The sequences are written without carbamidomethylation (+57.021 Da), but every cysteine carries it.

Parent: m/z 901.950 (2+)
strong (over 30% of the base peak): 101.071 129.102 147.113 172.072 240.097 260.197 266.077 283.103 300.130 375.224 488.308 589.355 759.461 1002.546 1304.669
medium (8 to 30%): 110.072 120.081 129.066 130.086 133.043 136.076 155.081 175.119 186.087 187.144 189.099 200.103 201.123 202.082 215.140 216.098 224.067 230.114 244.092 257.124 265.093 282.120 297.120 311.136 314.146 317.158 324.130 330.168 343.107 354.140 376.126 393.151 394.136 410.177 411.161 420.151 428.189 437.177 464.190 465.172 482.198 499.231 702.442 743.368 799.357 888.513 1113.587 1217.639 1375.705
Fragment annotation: 147.113 y1, 260.197 y2, 375.224 y3, 488.308 y4, 589.355 y5, 702.442 y6, 759.461 y7, 1002.546 y9, 1217.639 y11, 1304.669 y12, 1375.705 y13, 172.072 b2, 300.130 b3, 428.189 b4, 499.231 b5, 129.102 y1-H2O, 130.086 y1-NH3, 1113.587 y10-NH3, 282.120 b3-H2O, 283.103 b3-NH3, 410.177 b4-H2O, 411.161 b4-NH3, 482.198 b5-NH3, 186.087 internal GQ, 187.144 internal LT-CO, 200.103 internal QA, 215.140 internal LT, 216.098 internal SQ, 244.092 internal NE, 257.124 internal QQ, 314.146 internal GQQ, 330.168 internal TID, 101.071 imm. Q
Peptide: NGQQASSQNEGLTIDLK, near certain
Modifications: none | Chemical formula: C73H123N23O30 | Intensity explained: 70% | Source protein: Non-POU domain-containing octamer-binding protein (NONO, Q15233) | Organism: Homo sapiens | Precursor neutral mass: 1801.885 Da | Stretches of unproven order: N1-G2, S7-Q8, N9-E10

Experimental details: In terms of species, the sample is from Homo sapiens. Fragmented by HCD.